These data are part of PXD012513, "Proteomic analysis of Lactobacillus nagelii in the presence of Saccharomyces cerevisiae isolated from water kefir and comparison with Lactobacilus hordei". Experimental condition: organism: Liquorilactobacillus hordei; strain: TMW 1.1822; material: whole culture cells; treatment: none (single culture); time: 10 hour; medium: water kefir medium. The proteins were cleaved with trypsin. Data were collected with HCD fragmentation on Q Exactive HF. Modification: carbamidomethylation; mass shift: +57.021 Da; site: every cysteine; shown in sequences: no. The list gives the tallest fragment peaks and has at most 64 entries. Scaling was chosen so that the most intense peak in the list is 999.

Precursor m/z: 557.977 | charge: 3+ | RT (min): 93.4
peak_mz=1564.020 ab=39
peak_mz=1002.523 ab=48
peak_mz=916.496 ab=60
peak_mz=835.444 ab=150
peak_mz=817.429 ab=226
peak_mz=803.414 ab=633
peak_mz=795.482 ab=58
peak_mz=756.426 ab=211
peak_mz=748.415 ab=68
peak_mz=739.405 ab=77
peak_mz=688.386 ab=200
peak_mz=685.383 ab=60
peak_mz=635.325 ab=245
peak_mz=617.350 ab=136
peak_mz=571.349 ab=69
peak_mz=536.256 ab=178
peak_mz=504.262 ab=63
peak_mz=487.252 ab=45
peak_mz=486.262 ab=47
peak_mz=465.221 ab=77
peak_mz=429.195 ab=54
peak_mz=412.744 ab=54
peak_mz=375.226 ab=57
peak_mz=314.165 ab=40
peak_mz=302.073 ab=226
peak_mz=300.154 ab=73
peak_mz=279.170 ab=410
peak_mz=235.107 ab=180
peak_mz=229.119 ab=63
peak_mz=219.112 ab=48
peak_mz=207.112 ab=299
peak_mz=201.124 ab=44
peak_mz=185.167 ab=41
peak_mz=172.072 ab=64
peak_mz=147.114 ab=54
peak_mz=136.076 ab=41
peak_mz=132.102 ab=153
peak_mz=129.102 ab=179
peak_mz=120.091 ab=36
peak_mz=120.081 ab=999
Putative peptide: SKELLNALDALEVEK
Probability correct: 99%
Calculated monoisotopic mass: 1670.9091 Da
Bond coverage: 9 of 14
Precursor neutral mass: 1670.909 Da
Ion assignments:
* 129.10 = y1-H2O
* 147.11 = y1
* 300.15 = internal-ALD
* 375.23 = y3
* 429.20 = internal-DALE
* 486.26 = y4-H2O
* 504.26 = y4
* 571.35 = b5
* 617.35 = y5
* 685.38 = b6
* 688.39 = y6
* 739.41 = b7-NH3
* 756.43 = b7
* 803.41 = y7
* 916.50 = y8